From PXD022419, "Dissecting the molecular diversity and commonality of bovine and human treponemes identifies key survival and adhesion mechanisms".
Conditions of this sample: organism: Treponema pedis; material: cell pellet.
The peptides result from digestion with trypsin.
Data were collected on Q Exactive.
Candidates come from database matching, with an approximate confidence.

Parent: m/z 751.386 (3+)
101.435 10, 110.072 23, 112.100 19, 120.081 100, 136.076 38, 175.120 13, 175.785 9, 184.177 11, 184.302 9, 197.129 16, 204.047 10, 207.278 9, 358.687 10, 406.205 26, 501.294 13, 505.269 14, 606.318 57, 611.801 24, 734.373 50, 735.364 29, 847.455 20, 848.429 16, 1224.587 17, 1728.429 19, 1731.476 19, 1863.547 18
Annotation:
- y1, 175.120
- y4, 406.205
- y5, 505.269
- y6, 606.318
- y7, 734.373
- y8, 847.455
- y7-H2O^2, 358.687
- b7-NH3, 848.429
- immonium H, 110.072
- immonium F, 120.081
- immonium Y, 136.076
Top candidate: QLEIMHIYETFIQTVSSGR
Posterior probability: 90%
Other contenders: -
Modifications: none | Explained intensity: 61% | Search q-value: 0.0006 | Protein match: Signal peptide peptidase SppA (sppA, S5ZZ90) | Position in protein: 479-497